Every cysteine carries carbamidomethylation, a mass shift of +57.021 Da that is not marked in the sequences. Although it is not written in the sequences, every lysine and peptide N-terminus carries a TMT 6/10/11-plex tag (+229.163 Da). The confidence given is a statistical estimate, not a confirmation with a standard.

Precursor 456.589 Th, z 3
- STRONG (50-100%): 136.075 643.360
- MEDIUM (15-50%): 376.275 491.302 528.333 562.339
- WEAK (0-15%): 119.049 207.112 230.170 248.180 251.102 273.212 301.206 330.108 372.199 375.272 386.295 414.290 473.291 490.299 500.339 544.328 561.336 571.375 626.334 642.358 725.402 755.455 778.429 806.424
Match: ALNDYADK 99%
Mods: only the fixed ones
Calculated monoisotopic mass: 1366.7498 Da
Intensity explained: 94%
Residues whose order the peaks leave open: none
Peak annotations:
- y1, 376.275
- y2, 491.302
- y3, 562.339
- y4, 725.402
- b1, 301.206
- b2, 414.290
- b3, 528.333
- b4, 643.360
- b5, 806.424
- y2-18, 473.291
- y3-18, 544.328
- b4-17, 626.334
- a1, 273.212
- a2, 386.295
- a3, 500.339
- a5, 778.429
- Imm-Y, 136.075
- intact tag, 230.170

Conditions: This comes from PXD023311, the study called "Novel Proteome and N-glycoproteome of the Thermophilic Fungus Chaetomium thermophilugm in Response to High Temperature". The biological source of the sample is Thermochaetoides thermophila. Sample conditions: strain: CGMCC 3.17990; material: mycelium; medium: CCM medium; time: 3 days growth; temperature: 30, 50 and 55 °C mixed in one TMT set; fraction: 12. Digestion of the proteins employed trypsin. The mass spectrometer used was Q Exactive Plus, with HCD as the fragmentation method.